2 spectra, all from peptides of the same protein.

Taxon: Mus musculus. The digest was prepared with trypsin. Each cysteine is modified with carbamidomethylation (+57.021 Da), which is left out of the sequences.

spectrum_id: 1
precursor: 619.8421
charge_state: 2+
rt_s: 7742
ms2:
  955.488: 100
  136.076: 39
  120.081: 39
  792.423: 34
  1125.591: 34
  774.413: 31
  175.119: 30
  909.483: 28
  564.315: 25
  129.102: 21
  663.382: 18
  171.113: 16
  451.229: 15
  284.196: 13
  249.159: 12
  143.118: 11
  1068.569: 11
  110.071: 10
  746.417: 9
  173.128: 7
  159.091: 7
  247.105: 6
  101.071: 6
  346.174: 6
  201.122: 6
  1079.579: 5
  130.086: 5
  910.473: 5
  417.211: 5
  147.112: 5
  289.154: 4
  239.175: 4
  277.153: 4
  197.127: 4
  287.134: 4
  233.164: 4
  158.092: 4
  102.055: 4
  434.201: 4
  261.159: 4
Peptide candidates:
1) LGIYT(+27.99)VLFER - probable, 90%
Interpreted peaks: 102.055 is imm(E), 120.081 is imm(F), 136.076 is imm(Y), 143.118 is a2, 158.092 is y1-NH3, 171.113 is b2, 175.119 is y1, 233.164 is int. LF-CO, 249.159 is int. IY-CO, 261.159 is int. LF, 277.153 is int. IY, 284.196 is b3, 287.134 is y2-NH3, 434.201 is y3-NH3, 451.229 is y3, 564.315 is y4, 663.382 is y5, 774.413 is y6-H2O, 792.423 is y6, 955.488 is y7, 1068.569 is y8, 1125.591 is y9

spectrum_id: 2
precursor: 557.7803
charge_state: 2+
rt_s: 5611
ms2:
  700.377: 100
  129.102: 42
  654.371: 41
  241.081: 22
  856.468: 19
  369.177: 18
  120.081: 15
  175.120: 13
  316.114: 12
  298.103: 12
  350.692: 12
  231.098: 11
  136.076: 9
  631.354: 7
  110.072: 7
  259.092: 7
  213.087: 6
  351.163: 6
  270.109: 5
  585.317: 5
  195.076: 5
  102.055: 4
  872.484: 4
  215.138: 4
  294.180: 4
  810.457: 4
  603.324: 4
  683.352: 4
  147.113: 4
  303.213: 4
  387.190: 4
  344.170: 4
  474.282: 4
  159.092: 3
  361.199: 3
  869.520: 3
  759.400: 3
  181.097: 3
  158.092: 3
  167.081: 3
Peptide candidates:
1) EEGVPT(+27.99)LWR - probable, 90%
Interpreted peaks: 102.055 is a1, 158.092 is y1-NH3, 159.092 is imm(W), 175.120 is y1, 231.098 is a2, 241.081 is b2-H2O, 259.092 is b2, 298.103 is b3-H2O, 316.114 is b3, 344.170 is y2-NH3, 350.692 is y5^2, 361.199 is y2, 474.282 is y3, 585.317 is y4-H2O, 603.324 is y4, 683.352 is y5-NH3, 700.377 is y5, 856.468 is y7

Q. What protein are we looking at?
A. Mitochondrial 2-oxoglutarate/malate carrier protein (Slc25a11, Q9CR62).

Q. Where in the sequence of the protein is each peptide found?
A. LGIYTVLFER (99-108), EEGVPTLWR (174-182).

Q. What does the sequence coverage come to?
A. They cover 6% of the protein, 19 of its 314 residues.